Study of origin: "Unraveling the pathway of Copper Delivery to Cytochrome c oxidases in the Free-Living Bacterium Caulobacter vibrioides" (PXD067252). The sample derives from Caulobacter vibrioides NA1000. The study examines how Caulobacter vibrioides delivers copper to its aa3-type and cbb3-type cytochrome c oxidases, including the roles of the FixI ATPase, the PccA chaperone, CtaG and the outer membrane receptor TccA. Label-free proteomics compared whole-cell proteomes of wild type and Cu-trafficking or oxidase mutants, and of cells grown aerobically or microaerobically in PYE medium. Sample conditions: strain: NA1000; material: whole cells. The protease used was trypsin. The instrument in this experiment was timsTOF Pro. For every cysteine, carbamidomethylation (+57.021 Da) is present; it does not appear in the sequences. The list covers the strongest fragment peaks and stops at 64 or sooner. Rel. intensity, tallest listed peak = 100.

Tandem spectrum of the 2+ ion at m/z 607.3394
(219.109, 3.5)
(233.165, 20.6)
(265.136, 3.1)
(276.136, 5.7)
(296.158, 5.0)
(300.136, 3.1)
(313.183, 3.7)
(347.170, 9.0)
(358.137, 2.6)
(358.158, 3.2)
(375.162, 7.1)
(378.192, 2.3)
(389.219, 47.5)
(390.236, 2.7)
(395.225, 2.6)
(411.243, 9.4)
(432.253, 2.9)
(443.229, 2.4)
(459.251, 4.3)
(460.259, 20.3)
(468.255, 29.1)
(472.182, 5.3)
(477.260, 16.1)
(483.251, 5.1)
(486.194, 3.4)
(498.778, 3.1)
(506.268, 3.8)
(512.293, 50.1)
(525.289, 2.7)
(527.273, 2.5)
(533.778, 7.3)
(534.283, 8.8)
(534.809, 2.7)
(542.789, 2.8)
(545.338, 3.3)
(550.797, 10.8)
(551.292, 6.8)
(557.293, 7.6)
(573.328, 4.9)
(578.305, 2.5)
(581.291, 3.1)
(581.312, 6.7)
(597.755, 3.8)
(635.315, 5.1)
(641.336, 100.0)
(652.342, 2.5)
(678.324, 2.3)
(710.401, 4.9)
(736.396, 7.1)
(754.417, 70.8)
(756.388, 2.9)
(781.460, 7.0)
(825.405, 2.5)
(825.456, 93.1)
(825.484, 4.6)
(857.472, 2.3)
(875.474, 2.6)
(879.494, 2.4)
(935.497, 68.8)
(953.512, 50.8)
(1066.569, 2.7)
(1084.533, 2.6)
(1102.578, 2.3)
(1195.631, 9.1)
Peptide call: LFQAIETHVR - 0.99
Formula: C55H88N16O15
Share of listed intensity explained: 77%
Order taken from the database: H8-R10
Explained peaks:
(219.109, 3.5) = ?
(233.165, 20.6) = a2
(265.136, 3.1) = ?
(276.136, 5.7) = ?
(296.158, 5.0) = ?
(300.136, 3.1) = ?
(313.183, 3.7) = int. QAI
(347.170, 9.0) = int. FQA
(358.137, 2.6) = ?
(358.158, 3.2) = ?
(375.162, 7.1) = ?
(378.192, 2.3) = ?
(389.219, 47.5) = b3
(390.236, 2.7) = ?
(395.225, 2.6) = ?
(411.243, 9.4) = y3
(432.253, 2.9) = ?
(443.229, 2.4) = b4-NH3
(459.251, 4.3) = ?
(460.259, 20.3) = b4
(468.255, 29.1) = y8-H2O^2+
(472.182, 5.3) = ?
(477.260, 16.1) = y8^2+
(483.251, 5.1) = ?
(486.194, 3.4) = ?
(498.778, 3.1) = ?
(506.268, 3.8) = ?
(512.293, 50.1) = y4
(525.289, 2.7) = ?
(527.273, 2.5) = ?
(533.778, 7.3) = ?
(534.283, 8.8) = ?
(534.809, 2.7) = ?
(542.789, 2.8) = ?
(545.338, 3.3) = ?
(550.797, 10.8) = y9^2+
(551.292, 6.8) = ?
(557.293, 7.6) = ?
(573.328, 4.9) = b5
(578.305, 2.5) = ?
(581.291, 3.1) = ?
(581.312, 6.7) = ?
(597.755, 3.8) = ?
(635.315, 5.1) = ?
(641.336, 100.0) = y5
(652.342, 2.5) = ?
(678.324, 2.3) = ?
(710.401, 4.9) = ?
(736.396, 7.1) = y6-H2O
(754.417, 70.8) = y6
(756.388, 2.9) = ?
(781.460, 7.0) = ?
(825.405, 2.5) = ?
(825.456, 93.1) = y7
(825.484, 4.6) = ?
(857.472, 2.3) = ?
(875.474, 2.6) = ?
(879.494, 2.4) = ?
(935.497, 68.8) = y8-H2O
(953.512, 50.8) = y8
(1066.569, 2.7) = ?
(1084.533, 2.6) = ?
(1102.578, 2.3) = ?
(1195.631, 9.1) = ?